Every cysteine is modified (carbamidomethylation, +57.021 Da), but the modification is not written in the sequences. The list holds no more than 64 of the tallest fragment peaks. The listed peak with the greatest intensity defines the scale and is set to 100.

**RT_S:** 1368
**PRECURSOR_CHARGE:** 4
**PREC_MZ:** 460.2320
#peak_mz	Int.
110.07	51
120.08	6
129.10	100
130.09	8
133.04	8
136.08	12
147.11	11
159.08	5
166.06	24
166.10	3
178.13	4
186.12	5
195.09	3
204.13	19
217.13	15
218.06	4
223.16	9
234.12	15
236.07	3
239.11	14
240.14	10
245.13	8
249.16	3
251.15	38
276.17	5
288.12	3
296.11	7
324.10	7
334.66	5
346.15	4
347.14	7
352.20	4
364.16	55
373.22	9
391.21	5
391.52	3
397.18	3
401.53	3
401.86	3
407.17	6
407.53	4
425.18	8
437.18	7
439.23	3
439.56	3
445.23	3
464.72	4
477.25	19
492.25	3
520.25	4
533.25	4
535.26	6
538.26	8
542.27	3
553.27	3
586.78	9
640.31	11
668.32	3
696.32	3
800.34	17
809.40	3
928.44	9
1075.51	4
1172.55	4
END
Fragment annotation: 147.11 (y1 +K); 204.13 (y2 +G); 364.16 (y3 +C); 477.25 (y4 +I); 640.31 (y5 +Y); 800.34 (y6 +C); 928.44 (y7 +K); 464.72 (y7^2+); 1075.51 (y8 +F); 1172.55 (y9 +P); 586.78 (y9^2+); 391.52 (y9^3+); 251.15 (b2 +IH); 352.20 (b3 +T); 538.26 (b5 +GE); 492.25 (b12^3+); 129.10 (y1-H2O); 130.09 (y1-NH3); 186.12 (y2-H2O); 346.15 (y3-H2O); 347.14 (y3-NH3); 391.21 (b4-H2O); 520.25 (b5-H2O); 223.16 (a2); 159.08 (internal TG); 217.13 (internal PF-CO); 218.06 (internal CG); 239.11 (internal HT); 245.13 (internal PF); 276.17 (internal FK); 288.12 (internal TGE); 296.11 (internal CY-CO); 324.10 (internal CY); 373.22 (internal KPF); 425.18 (internal HTGE); 437.18 (internal CYI); 533.25 (internal PFKC); 696.32 (internal PFKCY); 809.40 (internal PFKCYI); 110.07 (Imm-H); 120.08 (Imm-F); 133.04 (Imm-C(cam)); 136.08 (Imm-Y)
Match: IHTGEKPFKCYICGK [99%]
Mods: only the fixed ones
Precursor error: -1.4 ppm
Cleavages seen: 12 of 14

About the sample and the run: Fragmentation | HCD. Sample: chemically synthesised peptides.